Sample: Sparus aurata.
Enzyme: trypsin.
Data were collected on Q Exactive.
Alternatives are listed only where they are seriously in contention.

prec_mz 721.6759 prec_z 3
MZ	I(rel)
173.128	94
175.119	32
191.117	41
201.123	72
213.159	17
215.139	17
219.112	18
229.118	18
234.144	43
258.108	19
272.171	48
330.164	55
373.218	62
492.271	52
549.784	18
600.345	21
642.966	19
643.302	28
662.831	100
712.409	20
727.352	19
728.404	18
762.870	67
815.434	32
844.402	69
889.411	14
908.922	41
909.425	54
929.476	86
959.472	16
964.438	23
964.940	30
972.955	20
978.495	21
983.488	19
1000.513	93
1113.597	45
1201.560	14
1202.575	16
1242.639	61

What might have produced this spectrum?
AFQEYAEPEDATPASPQRR
Estimated confidence: almost certain
Alternative assignments: none found

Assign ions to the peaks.
175.119 y1, 191.117 a2, 219.112 b2, 492.271 y9^2, 549.784 y10^2, 662.831 y12^2, 727.352 y13^2, 762.870 y14^2, 844.402 y15^2, 908.922 y16^2, 909.425 y16^2 M+1, 964.438 y17-NH3^2, 964.940 y17-NH3^2 M+1, 972.955 y17^2

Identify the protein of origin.
Dynein light intermediate chain (DYNC1LI2, A0A671TMC1), residues 173 to 191.